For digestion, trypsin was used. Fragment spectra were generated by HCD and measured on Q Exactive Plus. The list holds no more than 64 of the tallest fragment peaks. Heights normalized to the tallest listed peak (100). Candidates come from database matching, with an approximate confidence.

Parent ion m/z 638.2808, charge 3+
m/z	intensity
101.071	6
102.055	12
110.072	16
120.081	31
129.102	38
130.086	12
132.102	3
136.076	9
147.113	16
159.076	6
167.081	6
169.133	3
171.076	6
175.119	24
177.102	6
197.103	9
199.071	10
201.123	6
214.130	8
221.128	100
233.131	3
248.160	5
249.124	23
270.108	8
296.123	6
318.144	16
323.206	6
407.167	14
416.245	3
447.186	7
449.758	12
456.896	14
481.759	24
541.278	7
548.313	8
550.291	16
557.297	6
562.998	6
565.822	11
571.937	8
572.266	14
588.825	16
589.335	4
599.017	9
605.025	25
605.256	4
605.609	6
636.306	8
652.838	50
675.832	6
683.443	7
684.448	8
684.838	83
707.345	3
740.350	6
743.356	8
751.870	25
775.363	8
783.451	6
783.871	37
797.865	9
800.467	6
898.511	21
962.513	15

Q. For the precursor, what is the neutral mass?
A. It comes to 1911.821 Da, via (m/z − 1.00728) × 3.

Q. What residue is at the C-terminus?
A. R (arginine).

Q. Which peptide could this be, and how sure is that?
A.
1) TFS(ph)EPGDHPGM(ox)LTSGKR 99%

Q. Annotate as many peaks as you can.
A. 102.06 imm(E); 110.07 imm(H); 120.08 imm(F); 175.12 y1; 221.13 a2; 249.12 b2; 270.11 int(PGD); 318.14 b3-H3PO4; 407.17 int(PGDH); 447.19 b4-H3PO4; 449.76 y9-CH4SO++; 481.76 y9++; 541.28 y10-H2O++; 548.31 y5; 550.29 y10++; 636.31 y12++; 652.84 y13-CH4SO++; 675.83 y13-H2O++; 684.84 y13++; 740.35 y14-H2O++; 783.87 y15-H3PO4++; 898.51 y9-CH4SO; 962.51 y9

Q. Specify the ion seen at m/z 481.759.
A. m/z 481.759 is assigned as y9++, that is, the last 9 residues (PGMLTSGKR), charge 2+.

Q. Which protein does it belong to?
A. Uridine-cytidine kinase 1 (UCK1, Q9HA47), residues 251 to 267.

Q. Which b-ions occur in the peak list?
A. b2.